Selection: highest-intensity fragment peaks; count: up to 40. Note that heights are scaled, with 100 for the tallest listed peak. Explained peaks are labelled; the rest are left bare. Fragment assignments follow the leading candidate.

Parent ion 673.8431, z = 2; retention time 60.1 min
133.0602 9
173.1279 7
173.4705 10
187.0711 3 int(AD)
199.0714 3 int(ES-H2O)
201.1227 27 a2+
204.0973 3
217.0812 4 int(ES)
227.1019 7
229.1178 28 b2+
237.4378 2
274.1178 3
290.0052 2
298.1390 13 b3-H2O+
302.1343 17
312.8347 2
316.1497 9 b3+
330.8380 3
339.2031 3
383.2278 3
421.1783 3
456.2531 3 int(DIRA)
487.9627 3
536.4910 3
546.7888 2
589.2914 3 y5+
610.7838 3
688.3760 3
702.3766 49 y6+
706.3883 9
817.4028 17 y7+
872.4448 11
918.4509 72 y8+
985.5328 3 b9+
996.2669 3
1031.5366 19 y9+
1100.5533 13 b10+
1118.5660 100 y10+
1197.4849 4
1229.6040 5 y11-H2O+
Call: VESITDIRADID
P(correct): 99%
Calculated monoisotopic mass: 1345.6725 Da
Mass error: -0.7 ppm
Species: Homo sapiens
Precursor neutral mass: 1345.672 Da
Stretches of unproven order: V1-E2, R8-A9, I11-D12

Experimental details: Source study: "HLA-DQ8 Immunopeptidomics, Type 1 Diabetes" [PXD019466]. This one is from Homo sapiens. Sample conditions: material: B lymphoblastoid cells (EBV-transformed), HLA-DQ8 immunopurified peptides; extract: anti-HLA-DQ immunoaffinity, acid elution. Protease digestion: not performed. Measured on Orbitrap Fusion.